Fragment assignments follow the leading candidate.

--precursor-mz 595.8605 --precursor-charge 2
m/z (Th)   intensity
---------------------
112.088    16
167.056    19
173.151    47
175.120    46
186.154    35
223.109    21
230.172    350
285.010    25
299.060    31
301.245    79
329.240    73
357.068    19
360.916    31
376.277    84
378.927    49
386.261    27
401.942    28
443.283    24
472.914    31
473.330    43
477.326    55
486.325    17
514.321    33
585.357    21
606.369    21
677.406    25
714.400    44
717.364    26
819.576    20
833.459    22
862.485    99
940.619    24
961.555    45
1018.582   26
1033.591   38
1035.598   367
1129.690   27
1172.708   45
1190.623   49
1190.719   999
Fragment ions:
376.277	y1 +K[TMT6plex]
477.326	y2 +T
606.369	y3 +Q[Deamidated]
677.406	y4 +A
862.485	y7 +GGA
329.240	b1 +[TMT6plex]-V
386.261	b2 +G
443.283	b3 +G
514.321	b4 +A
585.357	b5 +A
714.400	b6 +Q[Deamidated]
301.245	a1
486.325	a4
1190.719	precursor
230.172	intact tag
Best hit: [TMT6plex]-VGGAAQ[Deamidated]TK[TMT6plex] (firm)
Calculated mass: 1189.7072 Da
Precursor error: -0.7 ppm
Intensity explained: 63%
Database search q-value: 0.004
Source protein: ATP synthase subunit alpha (atpA, Q0K5M5)
Residues: 377-384
Observed mass: 1189.706 Da

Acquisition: Organism: Cupriavidus necator H16. Protein cleavage by trypsin. MS used: Q Exactive. These are deconvoluted peaks, so an ion of higher charge, the precursor included, can appear at its 1+ m/z.